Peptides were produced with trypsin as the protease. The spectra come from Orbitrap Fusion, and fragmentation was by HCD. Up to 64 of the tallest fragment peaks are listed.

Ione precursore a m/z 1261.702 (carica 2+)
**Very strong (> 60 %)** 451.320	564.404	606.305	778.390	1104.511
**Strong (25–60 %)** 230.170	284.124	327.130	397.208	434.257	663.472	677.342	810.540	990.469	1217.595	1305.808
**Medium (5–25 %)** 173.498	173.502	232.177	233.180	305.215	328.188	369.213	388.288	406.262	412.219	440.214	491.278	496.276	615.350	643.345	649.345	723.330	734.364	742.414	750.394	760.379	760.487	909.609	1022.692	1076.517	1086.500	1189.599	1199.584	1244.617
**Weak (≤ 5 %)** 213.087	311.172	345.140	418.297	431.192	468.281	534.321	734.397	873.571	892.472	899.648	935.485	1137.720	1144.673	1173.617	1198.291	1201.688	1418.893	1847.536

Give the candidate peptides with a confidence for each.
(tmtpro)-EGDATPDNIPADIVFVLK(tmtpro), probability 0.99

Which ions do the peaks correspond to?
[(451.320, "y1 +K(tmtpro)"), (564.404, "y2 +L"), (663.472, "y3 +V"), (810.540, "y4 +F"), (909.609, "y5 +V"), (1022.692, "y6 +I"), (1137.720, "y7 +D"), (1305.808, "y9 +PA"), (1418.893, "y10 +I"), (434.257, "b1 +(tmtpro)-E"), (491.278, "b2 +G"), (606.305, "b3 +D"), (677.342, "b4 +A"), (778.390, "b5 +T"), (990.469, "b7 +PD"), (1104.511, "b8 +N"), (1217.595, "b9 +I"), (760.379, "b5-18"), (1086.500, "b8-18"), (1199.584, "b9-18"), (406.262, "a1"), (649.345, "a4"), (750.394, "a5"), (1076.517, "a8"), (1189.599, "a9"), (213.087, "internal PD"), (284.124, "internal PAD"), (327.130, "internal PDN"), (328.188, "internal DIV"), (345.140, "internal GDAT"), (397.208, "internal IPAD"), (440.214, "internal PDNI"), (496.276, "internal PADIV"), (643.345, "internal PADIVF"), (305.215, "cleaved tag")]

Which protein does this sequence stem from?
DnaJ heat shock protein family (Hsp40) member B5 (Dnajb5, A0A0G2K9H9), residues 302 to 319.

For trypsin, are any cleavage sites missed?
Missed sites: 0.